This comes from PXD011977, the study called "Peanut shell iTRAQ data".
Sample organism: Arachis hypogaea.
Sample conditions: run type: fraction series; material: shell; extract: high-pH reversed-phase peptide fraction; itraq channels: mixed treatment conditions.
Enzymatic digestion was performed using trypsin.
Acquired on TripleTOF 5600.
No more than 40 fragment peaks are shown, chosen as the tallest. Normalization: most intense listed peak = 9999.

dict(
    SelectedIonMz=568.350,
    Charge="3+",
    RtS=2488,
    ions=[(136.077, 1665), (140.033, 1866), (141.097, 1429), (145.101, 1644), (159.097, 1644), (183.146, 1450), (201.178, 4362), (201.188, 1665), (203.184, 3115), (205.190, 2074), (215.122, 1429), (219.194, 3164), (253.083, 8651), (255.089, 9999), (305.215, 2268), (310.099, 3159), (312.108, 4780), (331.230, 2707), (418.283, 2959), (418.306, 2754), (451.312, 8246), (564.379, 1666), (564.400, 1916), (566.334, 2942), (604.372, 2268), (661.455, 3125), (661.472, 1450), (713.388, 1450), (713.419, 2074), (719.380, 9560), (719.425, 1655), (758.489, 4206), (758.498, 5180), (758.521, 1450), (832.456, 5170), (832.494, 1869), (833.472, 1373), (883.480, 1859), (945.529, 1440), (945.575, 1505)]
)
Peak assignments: 331.230 -> y3 2+ | 451.312 -> y1 | 564.400 -> y2 | 604.372 -> b3 | 661.455 -> y3 | 719.380 -> b4 | 758.498 -> y4 | 832.456 -> b5 | 945.575 -> b6
Possible identities:
1) (+304.21)-LADDLIPPLK(+304.21), 0.99
PTMs: an iTRAQ 8-plex tag on the N-terminus and an iTRAQ 8-plex tag on K10
Molecular formula: C65[13C]14H135N17[15N]2O21
Theoretical neutral mass: 1702.0490 Da
Observed mass: 1702.028 Da
Residues whose order the peaks leave open: L1-D3